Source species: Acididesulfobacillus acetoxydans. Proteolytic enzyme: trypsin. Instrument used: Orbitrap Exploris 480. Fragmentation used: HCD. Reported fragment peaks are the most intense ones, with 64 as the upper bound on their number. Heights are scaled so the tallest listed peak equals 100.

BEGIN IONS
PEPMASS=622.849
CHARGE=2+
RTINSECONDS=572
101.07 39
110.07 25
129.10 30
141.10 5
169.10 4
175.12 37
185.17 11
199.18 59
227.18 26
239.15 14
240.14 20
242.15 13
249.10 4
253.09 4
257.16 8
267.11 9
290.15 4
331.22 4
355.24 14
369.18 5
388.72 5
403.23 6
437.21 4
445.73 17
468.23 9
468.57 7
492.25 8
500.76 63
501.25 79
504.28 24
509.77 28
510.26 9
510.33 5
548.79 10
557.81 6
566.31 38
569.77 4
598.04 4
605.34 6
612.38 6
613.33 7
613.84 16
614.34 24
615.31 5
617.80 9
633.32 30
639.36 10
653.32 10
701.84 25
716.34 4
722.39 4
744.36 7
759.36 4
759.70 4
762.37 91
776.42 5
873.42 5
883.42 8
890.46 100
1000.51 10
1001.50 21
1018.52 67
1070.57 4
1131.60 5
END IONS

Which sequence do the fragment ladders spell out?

Precursor (2+) at m/z 622.849: neutral mass 1243.683 Da.

We read the y series from the C-terminus, starting from water plus a proton (19.018):
y1 175.12: +156.10 = R
y2 290.15: +115.03 = D
y3 403.23: +113.08 = L/I
y4 504.28: +101.05 = T
y5 633.32: +129.04 = E
y6 762.37: +129.05 = E
y7 890.46: +128.09 = K
y8 1018.52: +128.06 = Q
y9 1131.60: +113.08 = L/I
Difference between MH+ and the last y ion: 113.09 = L/I

b-ion ladder, read starting at the N-terminus, from a single proton (1.007):
b2 227.18: +226.17 = possibly L/I + L/I
b3 355.24: +128.06 = Q
b5 612.38: +257.14 = maybe E + K, or R + T; order not shown
b 1070.57: +458.19 = an unresolved gap
Beyond the last b ion, up to the whole peptide (MH+, less water): 156.11 = R

Sequence matched: LLQKEETLDR (theoretical mass 1243.677 Da). These steps cannot tell L from I.

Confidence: firm, 99%
Fragment annotation: 101.07 is immonium Q, 175.12 is y1, 199.18 is a2, 227.18 is b2, 242.15 is internal LQ, 257.16 is internal QK, 290.15 is y2, 355.24 is b3, 403.23 is y3, 445.73 is y7(2+), 500.76 is y8-H2O(2+), 501.25 is y8-NH3(2+), 504.28 is y4, 509.77 is y8(2+), 566.31 is y9(2+), 612.38 is b5, 613.84 is p-H2O(2+), 614.34 is p-NH3(2+), 615.31 is y5-H2O, 633.32 is y5, 744.36 is y6-H2O, 762.37 is y6, 890.46 is y7, 1000.51 is y8-H2O, 1001.50 is y8-NH3, 1018.52 is y8, 1070.57 is b9, 1131.60 is y9